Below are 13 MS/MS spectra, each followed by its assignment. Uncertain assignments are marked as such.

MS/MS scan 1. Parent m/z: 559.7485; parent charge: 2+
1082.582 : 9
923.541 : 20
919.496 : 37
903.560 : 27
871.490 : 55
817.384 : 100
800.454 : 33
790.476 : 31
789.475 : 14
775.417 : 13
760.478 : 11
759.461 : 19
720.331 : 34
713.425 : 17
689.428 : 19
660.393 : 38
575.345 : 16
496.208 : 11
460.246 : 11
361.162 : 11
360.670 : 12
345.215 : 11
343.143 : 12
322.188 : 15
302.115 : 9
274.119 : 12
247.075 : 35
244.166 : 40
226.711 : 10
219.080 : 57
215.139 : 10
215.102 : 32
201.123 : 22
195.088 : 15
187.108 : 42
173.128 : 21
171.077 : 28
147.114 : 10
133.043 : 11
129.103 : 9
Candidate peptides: {"DWPPGEDFR": 0.90}
Stretches of unproven order: D1-W2, P4-D7, F8-R9
Fragment matches: 322.19: y2, 720.33: y6, 360.67: y6(2+), 817.38: y7, 302.12: b2, 274.12: a2

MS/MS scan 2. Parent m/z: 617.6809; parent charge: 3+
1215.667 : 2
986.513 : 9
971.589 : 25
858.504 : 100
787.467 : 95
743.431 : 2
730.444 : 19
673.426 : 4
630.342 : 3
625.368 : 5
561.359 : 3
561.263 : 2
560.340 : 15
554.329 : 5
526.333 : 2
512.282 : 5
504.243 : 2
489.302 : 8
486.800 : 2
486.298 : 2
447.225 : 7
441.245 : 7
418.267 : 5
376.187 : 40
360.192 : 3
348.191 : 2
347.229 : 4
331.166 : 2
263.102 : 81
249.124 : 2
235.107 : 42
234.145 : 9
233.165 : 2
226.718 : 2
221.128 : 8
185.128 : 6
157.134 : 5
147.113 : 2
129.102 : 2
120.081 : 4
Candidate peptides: {"ALGQAITLHPESAISKSK": 0.90}
Stretches of unproven order: A1-L2, G3-A5, T7-K16
Fragment matches: 147.11: y1, 234.15: y2, 185.13: b2, 441.25: b5, 554.33: b6, 129.10: y1-H2O, 157.13: a2, 526.33: a6

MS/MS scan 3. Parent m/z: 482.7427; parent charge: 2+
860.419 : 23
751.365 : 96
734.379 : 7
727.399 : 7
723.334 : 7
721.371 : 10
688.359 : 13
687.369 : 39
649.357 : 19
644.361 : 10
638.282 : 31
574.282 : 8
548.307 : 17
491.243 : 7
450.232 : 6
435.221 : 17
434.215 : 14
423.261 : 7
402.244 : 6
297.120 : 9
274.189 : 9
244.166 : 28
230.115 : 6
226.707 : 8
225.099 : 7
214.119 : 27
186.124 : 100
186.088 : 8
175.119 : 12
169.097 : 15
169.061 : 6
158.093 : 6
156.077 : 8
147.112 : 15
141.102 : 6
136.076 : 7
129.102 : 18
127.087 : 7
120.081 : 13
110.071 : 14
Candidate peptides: {"NVLM[Oxidation]DASAK": 0.99}
Stretches of unproven order: N1-V2, D5-A8
Fragment matches: 147.11: y1, 491.24: y5, 638.28: y6, 751.37: y7, 214.12: b2, 129.10: y1-H2O, 574.28: y6-CH4SO, 687.37: y7-CH4SO, 186.12: a2, 230.12: internal ASA

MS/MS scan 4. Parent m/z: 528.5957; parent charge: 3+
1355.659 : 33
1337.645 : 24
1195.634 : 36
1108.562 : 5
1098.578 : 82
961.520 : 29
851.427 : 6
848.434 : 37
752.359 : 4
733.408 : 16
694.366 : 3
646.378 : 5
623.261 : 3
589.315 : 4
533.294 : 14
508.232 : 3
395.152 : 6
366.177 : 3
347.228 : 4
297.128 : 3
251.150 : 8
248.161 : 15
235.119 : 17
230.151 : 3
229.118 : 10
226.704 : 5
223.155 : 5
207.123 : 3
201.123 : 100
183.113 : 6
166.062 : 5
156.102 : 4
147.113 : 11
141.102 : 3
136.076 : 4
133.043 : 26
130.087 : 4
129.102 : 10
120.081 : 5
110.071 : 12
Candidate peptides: {"DLC[Carbamidomethyl]PHLDSIGEVTK": 0.99}
Stretches of unproven order: D1-L2, G10-E11
Fragment matches: 147.11: y1, 248.16: y2, 347.23: y3, 533.29: y5, 646.38: y6, 733.41: y7, 848.43: y8, 961.52: y9, 1098.58: y10, 1195.63: y11, 1355.66: y12, 229.12: b2, 623.26: b5, 129.10: y1-H2O, 130.09: y1-NH3, 230.15: y2-H2O, 589.32: y11-H2O(2+), 1337.65: y12-H2O, 201.12: a2, 207.12: internal PH-CO, 223.16: internal HL-CO, 235.12: internal PH, 251.15: internal HL, 366.18: internal HLD, 395.15: internal C[Carbamidomethyl]PH, 508.23: internal LC[Carbamidomethyl]PH, 110.07: immonium H, 133.04: immonium C(cam)

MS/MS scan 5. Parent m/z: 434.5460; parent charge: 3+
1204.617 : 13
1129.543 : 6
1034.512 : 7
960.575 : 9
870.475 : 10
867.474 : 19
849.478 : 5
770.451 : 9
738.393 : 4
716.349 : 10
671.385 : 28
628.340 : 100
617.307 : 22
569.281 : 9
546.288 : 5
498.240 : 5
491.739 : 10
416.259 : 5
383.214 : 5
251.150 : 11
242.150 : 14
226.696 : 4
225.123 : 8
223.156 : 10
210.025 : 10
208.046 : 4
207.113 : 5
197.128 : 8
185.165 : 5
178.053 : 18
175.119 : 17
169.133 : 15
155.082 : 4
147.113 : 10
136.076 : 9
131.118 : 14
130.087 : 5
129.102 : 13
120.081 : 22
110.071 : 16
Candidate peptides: {"QAGEVTFADAHR": 0.90}
Stretches of unproven order: Q1-T6, A10-H11
Fragment matches: 175.12: y1, 383.21: y3, 498.24: y4, 569.28: y5, 716.35: y6, 110.07: immonium H, 120.08: immonium F

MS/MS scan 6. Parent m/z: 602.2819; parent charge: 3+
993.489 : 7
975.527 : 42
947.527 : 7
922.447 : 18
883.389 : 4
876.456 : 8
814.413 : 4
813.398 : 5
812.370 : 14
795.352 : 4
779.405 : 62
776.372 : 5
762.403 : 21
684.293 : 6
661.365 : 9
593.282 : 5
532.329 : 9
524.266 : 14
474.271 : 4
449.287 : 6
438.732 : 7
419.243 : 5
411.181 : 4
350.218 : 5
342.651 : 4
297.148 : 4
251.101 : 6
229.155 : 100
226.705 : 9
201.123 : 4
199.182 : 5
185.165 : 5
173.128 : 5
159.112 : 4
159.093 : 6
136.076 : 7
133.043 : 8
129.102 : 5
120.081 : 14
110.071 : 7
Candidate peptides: {"HLC[Carbamidomethyl]LC[Carbamidomethyl]QAC[Carbamidomethyl]TEILMR": 0.99}
Stretches of unproven order: H1-C3, L12-R14
Fragment matches: 419.24: y3, 532.33: y4, 661.37: y5, 762.40: y6, 922.45: y7, 993.49: y8, 411.18: b3, 524.27: b4, 684.29: b5, 342.65: b5(2+), 883.39: b7, 110.07: immonium H, 133.04: immonium C(cam)

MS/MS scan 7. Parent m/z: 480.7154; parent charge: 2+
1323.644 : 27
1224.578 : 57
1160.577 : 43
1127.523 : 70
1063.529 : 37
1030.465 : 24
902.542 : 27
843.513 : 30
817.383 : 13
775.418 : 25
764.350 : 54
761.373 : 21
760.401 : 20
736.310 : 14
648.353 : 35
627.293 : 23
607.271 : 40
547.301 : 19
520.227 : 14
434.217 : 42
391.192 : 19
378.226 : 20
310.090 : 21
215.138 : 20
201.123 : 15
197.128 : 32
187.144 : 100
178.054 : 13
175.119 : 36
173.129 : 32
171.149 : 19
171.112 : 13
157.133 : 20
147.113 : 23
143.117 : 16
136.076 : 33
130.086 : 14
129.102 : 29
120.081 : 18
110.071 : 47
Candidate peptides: {"[Gln->pyro-Glu]-QIESESER": 0.90}
Stretches of unproven order: Q1-I2, S6-E7
Fragment matches: 175.12: y1, 391.19: y3, 520.23: y4, 607.27: y5, 736.31: y6, 197.13: a2

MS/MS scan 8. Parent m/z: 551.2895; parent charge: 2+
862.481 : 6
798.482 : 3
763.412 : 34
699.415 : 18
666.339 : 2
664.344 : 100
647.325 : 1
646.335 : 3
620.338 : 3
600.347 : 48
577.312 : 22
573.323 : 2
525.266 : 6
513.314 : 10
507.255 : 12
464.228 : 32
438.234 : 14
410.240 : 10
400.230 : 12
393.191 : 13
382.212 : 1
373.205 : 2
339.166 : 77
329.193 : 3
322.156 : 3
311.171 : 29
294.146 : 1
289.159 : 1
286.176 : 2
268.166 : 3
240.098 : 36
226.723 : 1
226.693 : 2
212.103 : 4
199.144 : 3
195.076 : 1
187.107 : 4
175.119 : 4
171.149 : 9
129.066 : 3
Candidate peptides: {"[Gln->pyro-Glu]-QQVVSLAAM[Oxidation]R": 0.99}
Stretches of unproven order: Q1-Q2
Fragment matches: 175.12: y1, 322.16: y2, 393.19: y3, 464.23: y4, 577.31: y5, 289.16: y5(2+), 664.34: y6, 763.41: y7, 382.21: y7(2+), 862.48: y8, 240.10: b2, 339.17: b3, 438.23: b4, 525.27: b5, 329.19: y3-CH4SO, 400.23: y4-CH4SO, 513.31: y5-CH4SO, 600.35: y6-CH4SO, 646.34: y6-H2O, 699.42: y7-CH4SO, 373.21: y7-H2O(2+), 798.48: y8-CH4SO, 507.26: b5-H2O, 620.34: b6-H2O, 212.10: a2, 311.17: a3, 410.24: a4, 171.15: internal VV-CO, 187.11: internal VS, 199.14: internal VV, 268.17: internal VVS-H2O, 286.18: internal VVS

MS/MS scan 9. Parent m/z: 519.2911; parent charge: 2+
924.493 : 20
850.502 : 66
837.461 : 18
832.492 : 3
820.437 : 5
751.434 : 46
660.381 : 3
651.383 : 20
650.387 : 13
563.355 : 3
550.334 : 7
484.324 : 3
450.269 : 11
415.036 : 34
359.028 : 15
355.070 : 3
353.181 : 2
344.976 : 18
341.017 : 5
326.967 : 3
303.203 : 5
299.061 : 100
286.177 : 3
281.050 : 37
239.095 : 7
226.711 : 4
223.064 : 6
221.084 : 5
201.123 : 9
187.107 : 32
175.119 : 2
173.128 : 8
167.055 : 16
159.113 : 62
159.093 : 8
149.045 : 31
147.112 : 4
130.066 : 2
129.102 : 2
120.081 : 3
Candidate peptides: {"ISHIISDPR": 0.90}
Stretches of unproven order: H3-S6, D7-P8
Fragment matches: 175.12: y1, 837.46: y7, 924.49: y8, 201.12: b2, 651.38: b6, 820.44: y7-NH3, 173.13: a2

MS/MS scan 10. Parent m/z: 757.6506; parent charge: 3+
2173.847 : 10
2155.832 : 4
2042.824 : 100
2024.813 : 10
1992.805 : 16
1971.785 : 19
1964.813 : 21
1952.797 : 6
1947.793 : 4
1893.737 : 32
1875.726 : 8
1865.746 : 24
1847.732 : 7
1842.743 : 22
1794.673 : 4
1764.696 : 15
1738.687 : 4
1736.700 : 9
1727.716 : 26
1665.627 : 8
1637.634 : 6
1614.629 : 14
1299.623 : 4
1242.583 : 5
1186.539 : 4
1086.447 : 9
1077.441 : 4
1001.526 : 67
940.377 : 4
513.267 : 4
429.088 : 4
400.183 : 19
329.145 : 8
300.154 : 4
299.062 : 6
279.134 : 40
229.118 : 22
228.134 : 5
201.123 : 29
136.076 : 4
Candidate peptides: {"MPSC[Carbamidomethyl]NRSC[Carbamidomethyl]SC[Carbamidomethyl]SRGPSVEDGK": 0.60, "none of these": 0.40}
Fragment matches: 2042.82: y18, 1637.63: b14, 1952.80: b17, 2024.81: y18-H2O

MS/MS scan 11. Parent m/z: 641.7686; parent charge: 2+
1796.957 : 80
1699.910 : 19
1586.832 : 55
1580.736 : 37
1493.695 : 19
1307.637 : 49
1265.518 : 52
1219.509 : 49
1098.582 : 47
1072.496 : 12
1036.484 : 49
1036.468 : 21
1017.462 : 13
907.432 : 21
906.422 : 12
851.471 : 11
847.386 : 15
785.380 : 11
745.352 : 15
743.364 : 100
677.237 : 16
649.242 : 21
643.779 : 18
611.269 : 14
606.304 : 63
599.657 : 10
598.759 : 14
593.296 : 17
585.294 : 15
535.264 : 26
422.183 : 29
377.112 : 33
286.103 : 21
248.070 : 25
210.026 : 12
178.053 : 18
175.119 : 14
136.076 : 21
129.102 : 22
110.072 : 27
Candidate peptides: {"SC[Carbamidomethyl]EYHALC[Carbamidomethyl]SR": 0.99}
Stretches of unproven order: S1-C2, C8-S9
Fragment matches: 175.12: y1, 422.18: y3, 535.26: y4, 606.30: y5, 743.36: y6, 906.42: y7, 248.07: b2, 377.11: b3, 677.24: b5, 1017.46: y8-H2O, 649.24: a5, 110.07: immonium H, 136.08: immonium Y

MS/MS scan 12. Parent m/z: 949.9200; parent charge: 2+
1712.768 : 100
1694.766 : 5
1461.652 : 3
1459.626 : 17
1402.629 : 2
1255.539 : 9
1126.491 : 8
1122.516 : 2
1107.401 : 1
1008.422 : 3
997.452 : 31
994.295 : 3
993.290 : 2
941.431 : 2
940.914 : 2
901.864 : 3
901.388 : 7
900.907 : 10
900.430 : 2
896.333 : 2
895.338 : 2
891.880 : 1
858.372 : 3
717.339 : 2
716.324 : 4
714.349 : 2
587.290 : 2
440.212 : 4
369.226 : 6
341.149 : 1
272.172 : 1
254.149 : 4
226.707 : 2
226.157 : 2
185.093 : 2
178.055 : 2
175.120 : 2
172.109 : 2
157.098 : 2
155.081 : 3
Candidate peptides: {"GEPGVGFEEPGENC[Carbamidomethyl]APPR": 0.99}
Stretches of unproven order: G1-E2, P3-G4, P10-E12, N13-A15
Fragment matches: 175.12: y1, 272.17: y2, 369.23: y3, 714.35: y6, 997.45: y9, 1126.49: y10, 1255.54: y11, 1402.63: y12, 1459.63: y13, 1712.77: y16, 341.15: b4, 440.21: b5, 1694.77: y16-H2O, 940.91: prec-H2O(2+), 155.08: internal PG, 157.10: internal GV, 254.15: internal PGV

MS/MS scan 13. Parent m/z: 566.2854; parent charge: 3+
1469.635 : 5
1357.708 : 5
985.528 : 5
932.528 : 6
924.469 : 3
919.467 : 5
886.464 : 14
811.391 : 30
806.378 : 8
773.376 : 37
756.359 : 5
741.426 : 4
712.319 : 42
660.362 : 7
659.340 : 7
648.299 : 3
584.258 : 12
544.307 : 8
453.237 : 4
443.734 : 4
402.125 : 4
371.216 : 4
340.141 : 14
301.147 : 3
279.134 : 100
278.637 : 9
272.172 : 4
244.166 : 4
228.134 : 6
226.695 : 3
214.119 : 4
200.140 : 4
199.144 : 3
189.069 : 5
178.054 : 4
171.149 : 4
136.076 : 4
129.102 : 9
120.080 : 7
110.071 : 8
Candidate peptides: {"QKPYQQLESFC[Carbamidomethyl]LR": 0.30, "none of these": 0.70}
Fragment matches: 811.39: y6, 924.47: y7, 886.46: b7, 443.73: b7(2+), 120.08: b2-H2O(2+), 756.36: b6-NH3, 136.08: immonium Y

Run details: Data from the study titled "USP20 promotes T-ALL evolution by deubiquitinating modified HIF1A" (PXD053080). organism=Homo sapiens. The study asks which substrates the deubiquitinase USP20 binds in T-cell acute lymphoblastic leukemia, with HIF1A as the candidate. NP-40 lysis of USP20-Flag-overexpressing cells; anti-Flag or IgG immunoprecipitation with Protein A/G beads; tryptic digestion; nanoLC (EASY-nLC 1200, 25 cm C18, 90 min gradient) on an Orbitrap Exploris 480 with DDA HCD; MaxQuant search. Enzymatic digestion was performed using trypsin. Acquired on Orbitrap Exploris 480. Fragment peaks have been charge-reduced to 1+ wherever their charge could be determined.